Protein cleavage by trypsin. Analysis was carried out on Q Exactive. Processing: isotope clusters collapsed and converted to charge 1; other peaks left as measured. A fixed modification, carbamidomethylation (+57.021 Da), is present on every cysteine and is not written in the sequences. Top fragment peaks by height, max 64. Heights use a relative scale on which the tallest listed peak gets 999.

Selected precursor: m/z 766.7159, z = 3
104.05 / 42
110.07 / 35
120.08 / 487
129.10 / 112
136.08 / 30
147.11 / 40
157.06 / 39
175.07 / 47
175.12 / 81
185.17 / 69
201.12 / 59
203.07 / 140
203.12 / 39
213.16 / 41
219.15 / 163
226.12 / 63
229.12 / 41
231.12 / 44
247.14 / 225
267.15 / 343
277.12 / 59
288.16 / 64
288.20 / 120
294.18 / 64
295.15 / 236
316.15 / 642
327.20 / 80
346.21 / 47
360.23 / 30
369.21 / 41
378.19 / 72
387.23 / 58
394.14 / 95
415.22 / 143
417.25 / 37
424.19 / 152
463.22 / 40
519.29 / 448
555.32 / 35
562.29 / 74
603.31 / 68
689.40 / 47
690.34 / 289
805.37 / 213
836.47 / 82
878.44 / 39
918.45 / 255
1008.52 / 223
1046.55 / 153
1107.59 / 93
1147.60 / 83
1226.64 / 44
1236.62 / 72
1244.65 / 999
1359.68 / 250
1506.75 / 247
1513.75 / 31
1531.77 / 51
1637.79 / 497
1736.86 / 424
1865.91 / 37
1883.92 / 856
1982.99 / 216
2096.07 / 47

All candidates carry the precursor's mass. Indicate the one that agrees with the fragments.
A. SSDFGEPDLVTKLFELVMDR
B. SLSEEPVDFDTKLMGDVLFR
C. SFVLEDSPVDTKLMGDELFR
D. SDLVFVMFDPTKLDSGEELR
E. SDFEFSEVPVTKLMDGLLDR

Answer: D (SDLVFVMFDPTKLDSGEELR). The b and y ions that match come to 2 for A, 3 for B, 1 for C, 21 for D and 3 for E.

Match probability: 99%
Peak identities: [(175.12, "y1"), (288.20, "y2"), (417.25, "y3"), (603.31, "y5"), (690.34, "y6"), (805.37, "y7"), (918.45, "y8"), (1046.55, "y9"), (1147.60, "y10"), (1244.65, "y11"), (1359.68, "y12"), (1506.75, "y13"), (1637.79, "y14"), (1736.86, "y15"), (1883.92, "y16"), (1982.99, "y17"), (2096.07, "y18"), (203.07, "b2"), (316.15, "b3"), (415.22, "b4"), (562.29, "b5"), (1226.64, "y11-H2O"), (1865.91, "y16-H2O"), (175.07, "a2"), (288.16, "a3"), (387.23, "a4"), (185.17, "int. LV-CO"), (201.12, "int. DL-CO"), (203.12, "int. VM-CO"), (213.16, "int. LV"), (219.15, "int. VF-CO"), (229.12, "int. DL"), (231.12, "int. VM"), (247.14, "int. VF"), (327.20, "int. PTK"), (346.21, "int. VFV"), (360.23, "int. LVF"), (378.19, "int. FVM"), (394.14, "int. MFD"), (555.32, "int. PTKLD"), (104.05, "imm. M"), (120.08, "imm. F")]